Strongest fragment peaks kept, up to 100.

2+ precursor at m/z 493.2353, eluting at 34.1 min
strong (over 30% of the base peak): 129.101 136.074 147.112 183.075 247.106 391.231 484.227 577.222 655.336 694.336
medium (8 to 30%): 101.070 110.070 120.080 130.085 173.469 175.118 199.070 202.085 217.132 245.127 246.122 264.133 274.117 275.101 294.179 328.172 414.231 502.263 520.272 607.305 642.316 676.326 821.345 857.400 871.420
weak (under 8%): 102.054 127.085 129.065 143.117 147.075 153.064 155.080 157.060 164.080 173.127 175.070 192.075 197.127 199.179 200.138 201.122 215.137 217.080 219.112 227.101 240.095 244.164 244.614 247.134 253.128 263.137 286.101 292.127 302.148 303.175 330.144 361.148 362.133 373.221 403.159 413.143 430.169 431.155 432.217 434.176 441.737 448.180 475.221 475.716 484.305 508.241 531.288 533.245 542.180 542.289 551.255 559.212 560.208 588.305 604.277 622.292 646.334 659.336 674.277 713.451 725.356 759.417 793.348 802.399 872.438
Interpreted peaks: y1 = 147.112 | y2 = 294.179 | y3 = 391.231 | y4 = 520.272 | y5 = 607.305 | y6 = 694.336 | y7 = 857.400 | b2 = 292.127 | y1-H2O = 129.101 | y1-NH3 = 130.085 | y3-H2O = 373.221 | y4-H2O = 502.263 | y6-H2O = 676.326 | b2-H2O = 274.117 | b2-NH3 = 275.101 | b3-H2O = 361.148 | b3-NH3 = 362.133 | b4-H2O = 448.180 | b5-H2O = 577.222 | b6-H2O = 674.277 | b7-H2O = 821.345 | a1 = 101.070 | a2 = 264.133 | p-H2O^2+ = 484.227 | int. SS-CO = 147.075 | int. SS-H2O = 157.060 | int. SS = 175.070 | int. SE-H2O = 199.070 | int. SE = 217.080 | int. PF-CO = 217.132 | int. EP = 227.101 | int. PF = 245.127 | E immonium = 102.054 | F immonium = 120.080 | Y immonium = 136.074
Matches:
1. QYSSEPFK (99%)
Calculated monoisotopic mass: 984.4553 Da
Precursor error: +0.8 ppm
Explained intensity: 60%
Neutral mass: 984.456 Da

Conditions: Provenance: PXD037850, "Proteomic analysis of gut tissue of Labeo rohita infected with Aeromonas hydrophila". Species of origin: Labeo rohita. Sample conditions: material: intestine tissue; treatment: vehicle (PBS injection); time: 48 hours post infection. Proteolytic enzyme: trypsin. Spectra were acquired by HCD fragmentation; the instrument was Orbitrap Fusion.